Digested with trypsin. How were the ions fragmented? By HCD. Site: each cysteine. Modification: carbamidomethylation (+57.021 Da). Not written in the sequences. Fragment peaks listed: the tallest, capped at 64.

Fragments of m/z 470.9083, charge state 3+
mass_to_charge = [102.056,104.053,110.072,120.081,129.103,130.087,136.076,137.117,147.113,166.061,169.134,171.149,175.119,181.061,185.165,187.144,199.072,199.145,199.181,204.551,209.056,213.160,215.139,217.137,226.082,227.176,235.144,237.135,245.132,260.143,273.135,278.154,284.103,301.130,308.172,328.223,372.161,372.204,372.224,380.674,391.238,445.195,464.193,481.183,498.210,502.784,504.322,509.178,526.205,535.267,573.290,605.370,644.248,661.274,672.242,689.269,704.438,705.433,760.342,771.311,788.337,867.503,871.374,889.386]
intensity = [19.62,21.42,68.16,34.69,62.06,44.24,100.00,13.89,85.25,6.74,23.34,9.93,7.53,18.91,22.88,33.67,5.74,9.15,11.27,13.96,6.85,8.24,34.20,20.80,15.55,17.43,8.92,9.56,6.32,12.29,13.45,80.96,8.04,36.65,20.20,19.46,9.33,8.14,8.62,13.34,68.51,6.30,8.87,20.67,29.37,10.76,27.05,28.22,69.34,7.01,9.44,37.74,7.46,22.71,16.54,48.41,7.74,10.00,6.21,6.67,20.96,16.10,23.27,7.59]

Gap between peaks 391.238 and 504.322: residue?
The gap is 113.084, which matches leucine or isoleucine (L/I), residue mass 113.084.

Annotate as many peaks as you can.
147.113 y1 +K; 278.154 y2 +M; 391.238 y3 +L; 504.322 y4 +I; 605.370 y5 +T; 704.438 y6 +V; 867.503 y7 +Y; 502.784 y8(2+) +H; 129.103 y1-H2O; 130.087 y1-NH3; 260.143 y2-H2O; 226.082 b2-H2O; 526.205 b4-H2O; 689.269 b5-H2O; 788.337 b6-H2O; 889.386 b7-H2O; 445.195 b7-H2O(2+); 102.056 a1; 187.144 int(TI-CO); 199.181 int(IL-CO); 215.139 int(TI); 217.137 int(LM-CO); 227.176 int(IL); 245.132 int(LM); 273.135 int(YH-CO); 301.130 int(YH); 328.223 int(TIL); 464.193 int(YHY); 104.053 imm(M); 110.072 imm(H); 136.076 imm(Y)

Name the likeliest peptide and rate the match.
ENYHYVTILMK (high, 99%)